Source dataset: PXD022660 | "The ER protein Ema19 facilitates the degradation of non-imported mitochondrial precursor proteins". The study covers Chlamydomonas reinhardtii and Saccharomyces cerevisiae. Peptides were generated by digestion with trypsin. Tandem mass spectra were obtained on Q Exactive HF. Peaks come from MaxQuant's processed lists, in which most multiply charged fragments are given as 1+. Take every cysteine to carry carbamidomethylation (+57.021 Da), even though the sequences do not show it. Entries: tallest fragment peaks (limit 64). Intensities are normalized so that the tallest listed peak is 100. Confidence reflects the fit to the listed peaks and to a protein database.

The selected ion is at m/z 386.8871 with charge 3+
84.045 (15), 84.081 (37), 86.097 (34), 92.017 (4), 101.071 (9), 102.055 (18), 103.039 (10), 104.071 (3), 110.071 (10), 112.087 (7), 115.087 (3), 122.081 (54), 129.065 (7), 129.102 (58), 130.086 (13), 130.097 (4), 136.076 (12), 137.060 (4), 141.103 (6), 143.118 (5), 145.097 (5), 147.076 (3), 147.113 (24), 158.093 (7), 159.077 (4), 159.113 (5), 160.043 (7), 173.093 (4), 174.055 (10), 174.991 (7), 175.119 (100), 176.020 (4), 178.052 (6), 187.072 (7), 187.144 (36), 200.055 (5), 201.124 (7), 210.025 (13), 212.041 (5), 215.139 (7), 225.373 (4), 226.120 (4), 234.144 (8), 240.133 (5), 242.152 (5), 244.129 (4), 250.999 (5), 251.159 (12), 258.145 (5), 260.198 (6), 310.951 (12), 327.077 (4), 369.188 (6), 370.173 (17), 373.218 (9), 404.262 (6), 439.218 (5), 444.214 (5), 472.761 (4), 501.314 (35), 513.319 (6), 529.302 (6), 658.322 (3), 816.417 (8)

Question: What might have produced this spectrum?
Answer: TLKDAEPTRK - 99%

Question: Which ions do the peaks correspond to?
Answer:
mz,ion
84.045,Imm-E-H2O
84.081,Imm-K-NH3
86.097,Imm-L/I
102.055,Imm-E
112.087,Imm-R-NH3
129.102,y1-H2O
130.086,y1-NH3
147.113,y1
187.144,a2
215.139,b2
242.152,y4-H2O++
251.159,y4++
404.262,y3
472.761,y8++
501.314,y4
529.302,b5
816.417,y7

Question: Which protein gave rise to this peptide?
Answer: Prefoldin subunit 2 (GIM4, P40005, Saccharomyces cerevisiae), residues 42 to 51.

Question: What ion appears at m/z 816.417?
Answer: Ion: y7. m/z: 816.417. Corresponds to the last 7 residues (DAEPTRK), charge 1+.

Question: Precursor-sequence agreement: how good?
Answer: The deviation from the calculated m/z of 386.8874 is -0.8 ppm.

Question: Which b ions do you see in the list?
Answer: b2 and b5.